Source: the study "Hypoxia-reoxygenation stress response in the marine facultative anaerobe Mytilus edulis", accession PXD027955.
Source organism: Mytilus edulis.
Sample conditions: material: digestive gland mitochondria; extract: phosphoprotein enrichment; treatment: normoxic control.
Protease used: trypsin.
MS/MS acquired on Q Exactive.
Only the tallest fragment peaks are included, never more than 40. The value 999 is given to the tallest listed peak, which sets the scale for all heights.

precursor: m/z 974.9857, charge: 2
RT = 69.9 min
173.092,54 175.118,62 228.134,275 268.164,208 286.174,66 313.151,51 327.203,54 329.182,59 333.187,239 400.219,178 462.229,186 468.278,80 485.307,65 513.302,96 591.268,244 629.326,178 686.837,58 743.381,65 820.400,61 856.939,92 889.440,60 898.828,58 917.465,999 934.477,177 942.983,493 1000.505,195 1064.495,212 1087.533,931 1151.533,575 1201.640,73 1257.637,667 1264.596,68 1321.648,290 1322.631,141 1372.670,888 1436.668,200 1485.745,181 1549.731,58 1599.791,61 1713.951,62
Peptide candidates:
  ATLNLDGISM(ox)PTKEEGTR: 0.99
Modified residues: oxidation on M10 | Calculated monoisotopic mass: 1947.9572 Da | Matched intensity: 88% | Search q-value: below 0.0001 | Protein: DUOX (MEDL_49121, A0A8S3TS27) | Location: 462-479 | Protein's organism: Mytilus edulis | Precursor neutral mass: 1947.957 Da
Ions assigned: 173.092 b2 | 175.118 y1 | 228.134 internal LN | 268.164 b3-H2O | 286.174 b3 | 327.203 internal PTK | 329.182 internal TLN | 333.187 y3 | 400.219 b4 | 462.229 y4 | 485.307 a5 | 513.302 b5 | 591.268 y5 | 820.400 y7 | 917.465 y8 | 942.983 p-CH4SO++ | 1000.505 y9-CH4SO | 1064.495 y9 | 1087.533 y10-CH4SO | 1151.533 y10 | 1257.637 y12-CH4SO | 1264.596 y11 | 1321.648 y12 | 1372.670 y13-CH4SO | 1436.668 y13 | 1485.745 y14-CH4SO | 1549.731 y14 | 1599.791 y15-CH4SO